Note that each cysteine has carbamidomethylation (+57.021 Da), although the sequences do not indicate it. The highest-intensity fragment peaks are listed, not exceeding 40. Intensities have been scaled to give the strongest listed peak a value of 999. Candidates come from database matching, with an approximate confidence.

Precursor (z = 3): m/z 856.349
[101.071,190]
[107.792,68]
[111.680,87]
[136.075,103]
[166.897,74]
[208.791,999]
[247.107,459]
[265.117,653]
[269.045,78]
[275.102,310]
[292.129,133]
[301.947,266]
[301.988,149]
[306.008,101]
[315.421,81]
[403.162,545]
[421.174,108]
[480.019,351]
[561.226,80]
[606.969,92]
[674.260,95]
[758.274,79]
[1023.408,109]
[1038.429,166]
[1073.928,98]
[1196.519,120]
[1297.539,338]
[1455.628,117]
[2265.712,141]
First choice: EYQTGM[Oxidation]EEQSATGTSYCQHESK
Confidence in the match: 90%
Mods: oxidation on M6
Calculated monoisotopic mass: 2566.0224 Da
Explained intensity: 50%
Bond coverage: 6 of 21
Measured neutral mass: 2566.025 Da
Residues whose order the peaks leave open: E1-Q3, G5-Q9, S10-A11, G13-T14, S15-K22
Fragment matches:
[101.071,190] imm. Q
[107.792,68] ?
[111.680,87] ?
[136.075,103] imm. Y
[166.897,74] ?
[208.791,999] ?
[247.107,459] ?
[265.117,653] a2
[269.045,78] ?
[275.102,310] b2-H2O
[292.129,133] int(YQ)
[301.947,266] ?
[301.988,149] ?
[306.008,101] ?
[315.421,81] ?
[403.162,545] b3-H2O
[421.174,108] b3
[480.019,351] ?
[561.226,80] b5-H2O
[606.969,92] ?
[674.260,95] ?
[758.274,79] ?
[1023.408,109] y18++
[1038.429,166] y8
[1073.928,98] y19++
[1196.519,120] y10
[1297.539,338] y11
[1455.628,117] y13
[2265.712,141] ?

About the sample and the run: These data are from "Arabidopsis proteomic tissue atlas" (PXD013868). Sample organism: Arabidopsis thaliana. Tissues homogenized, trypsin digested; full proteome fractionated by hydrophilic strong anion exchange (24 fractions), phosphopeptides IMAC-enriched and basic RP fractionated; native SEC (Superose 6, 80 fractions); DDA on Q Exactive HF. The sample: strain: Columbia-0; genotype: wild type. Enzyme: trypsin. The instrument in this experiment was Q Exactive HF; ions were fragmented by HCD.